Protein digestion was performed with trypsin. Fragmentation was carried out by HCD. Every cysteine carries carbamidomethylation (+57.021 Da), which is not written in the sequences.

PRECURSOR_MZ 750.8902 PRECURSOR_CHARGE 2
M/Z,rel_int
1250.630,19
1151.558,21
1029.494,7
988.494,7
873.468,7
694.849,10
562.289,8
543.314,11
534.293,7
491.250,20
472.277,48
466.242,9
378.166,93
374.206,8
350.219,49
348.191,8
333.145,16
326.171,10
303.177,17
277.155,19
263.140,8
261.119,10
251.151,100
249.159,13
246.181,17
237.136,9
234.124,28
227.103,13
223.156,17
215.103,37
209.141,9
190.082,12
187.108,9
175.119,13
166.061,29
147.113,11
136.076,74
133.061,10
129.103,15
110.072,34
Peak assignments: 147.113 -> y1 | 246.181 -> y2 | 472.277 -> y4 | 543.314 -> y5 | 873.468 -> y9 | 988.494 -> y10 | 1151.558 -> y11 | 1250.630 -> y12 | 251.151 -> b2 | 350.219 -> b3 | 1029.494 -> b10 | 129.103 -> y1-H2O | 223.156 -> a2 | 209.141 -> internal-HV-CO | 227.103 -> internal-PE | 237.136 -> internal-HV | 263.140 -> internal-VY | 326.171 -> internal-PEV | 378.166 -> internal-VYD | 110.072 -> Imm-H | 136.076 -> Imm-Y
Top hit: LHVYDSATAAPEVK
Probability correct: 0.99
Other contenders: none
Modified residues: none
Formula: C67H105N17O22
Explained intensity: 67%
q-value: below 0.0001